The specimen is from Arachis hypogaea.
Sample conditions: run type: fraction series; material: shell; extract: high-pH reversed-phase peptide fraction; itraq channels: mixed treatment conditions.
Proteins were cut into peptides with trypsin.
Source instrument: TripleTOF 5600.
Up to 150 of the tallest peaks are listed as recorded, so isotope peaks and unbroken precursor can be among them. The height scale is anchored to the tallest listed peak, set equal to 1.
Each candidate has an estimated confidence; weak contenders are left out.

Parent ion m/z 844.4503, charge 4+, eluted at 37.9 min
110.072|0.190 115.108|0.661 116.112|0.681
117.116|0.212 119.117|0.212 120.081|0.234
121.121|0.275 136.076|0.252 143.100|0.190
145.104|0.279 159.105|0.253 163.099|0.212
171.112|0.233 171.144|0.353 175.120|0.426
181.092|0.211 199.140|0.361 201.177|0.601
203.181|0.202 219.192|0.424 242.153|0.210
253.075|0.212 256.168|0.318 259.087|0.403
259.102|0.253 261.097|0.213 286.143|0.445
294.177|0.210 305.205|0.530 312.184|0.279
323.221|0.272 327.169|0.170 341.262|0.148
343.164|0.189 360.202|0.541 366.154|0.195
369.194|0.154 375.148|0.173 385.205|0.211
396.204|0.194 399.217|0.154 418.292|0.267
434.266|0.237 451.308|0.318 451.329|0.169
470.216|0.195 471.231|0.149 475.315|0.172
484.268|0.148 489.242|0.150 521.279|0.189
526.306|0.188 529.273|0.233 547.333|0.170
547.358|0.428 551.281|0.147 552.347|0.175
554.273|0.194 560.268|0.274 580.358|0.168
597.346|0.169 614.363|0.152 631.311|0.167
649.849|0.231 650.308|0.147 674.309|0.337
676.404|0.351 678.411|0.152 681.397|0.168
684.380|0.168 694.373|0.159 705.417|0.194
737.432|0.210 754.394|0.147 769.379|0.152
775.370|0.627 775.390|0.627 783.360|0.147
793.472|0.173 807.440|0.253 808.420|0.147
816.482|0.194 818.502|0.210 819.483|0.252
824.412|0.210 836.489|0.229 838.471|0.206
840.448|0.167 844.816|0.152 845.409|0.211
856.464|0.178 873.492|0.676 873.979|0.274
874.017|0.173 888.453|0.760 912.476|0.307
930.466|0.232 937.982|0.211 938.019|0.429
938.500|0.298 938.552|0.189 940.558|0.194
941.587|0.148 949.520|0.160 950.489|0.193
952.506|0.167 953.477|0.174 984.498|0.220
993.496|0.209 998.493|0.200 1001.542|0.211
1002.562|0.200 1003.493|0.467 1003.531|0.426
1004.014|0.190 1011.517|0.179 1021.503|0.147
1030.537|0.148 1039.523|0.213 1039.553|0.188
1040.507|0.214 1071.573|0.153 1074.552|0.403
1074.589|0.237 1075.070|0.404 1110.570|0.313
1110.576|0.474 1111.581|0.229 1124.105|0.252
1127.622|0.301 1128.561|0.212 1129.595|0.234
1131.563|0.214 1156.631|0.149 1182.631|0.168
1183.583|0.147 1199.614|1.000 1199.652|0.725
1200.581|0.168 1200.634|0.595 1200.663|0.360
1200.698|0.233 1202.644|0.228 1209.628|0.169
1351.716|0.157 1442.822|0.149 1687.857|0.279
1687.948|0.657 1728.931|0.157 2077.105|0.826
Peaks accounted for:
y(1) +R	175.120
y(3) +GQ	360.202
y(4) +E	489.242
y(5) +A	560.268
y(6) +N	674.309
y(7) +T	775.370
y(8) +I	888.453
y(9) +I	1001.542
y(11) +PT	1199.652
y(12) 2+ +K(+304.21)	816.482
y(14) 2+ +GG	873.492
y(15) 2+ +E	938.019
y(16) 2+ +M	1003.531
y(17) +A	2077.105
y(18) 2+ +A	1074.589
y(19) 2+ +V	1124.105
y(22) 3+ +NSA	840.448
b(3) +VVG	256.168
b(5) +ID	484.268
b(9)	856.464
y(4)-H2O	471.231
y(9)-NH3	984.498
y(11)-NH3	1182.631
y(14)-NH3	1728.931
y(17)-NH3 2+	1030.537
b(8)-H2O	737.432
b(9)-H2O	838.471
b(10)-H2O	952.506
b(10)-NH3	953.477
b(11)-H2O	1039.553
b(11)-NH3	1040.507
b(12)-H2O	1110.576
b(13)-H2O	1209.628
b(15)-H2O	1351.716
internal GID	286.143
tag reporter	115.108
tag reporter	116.112
tag reporter	117.116
tag reporter	119.117
tag reporter	121.121
b(12)-H2O 13C	1111.581
y(11) 13C	1200.663
Match: VVGIDLGTTNSAVAAMEGGK(+304.21)PTIITNAEGQR 99%
PTMs: an iTRAQ 8-plex tag on K20
Formula: C136[13C]7H244N41[15N]O49S
Theoretical neutral mass: 3373.7818 Da
Backbone bonds with an ion: 19 of 30
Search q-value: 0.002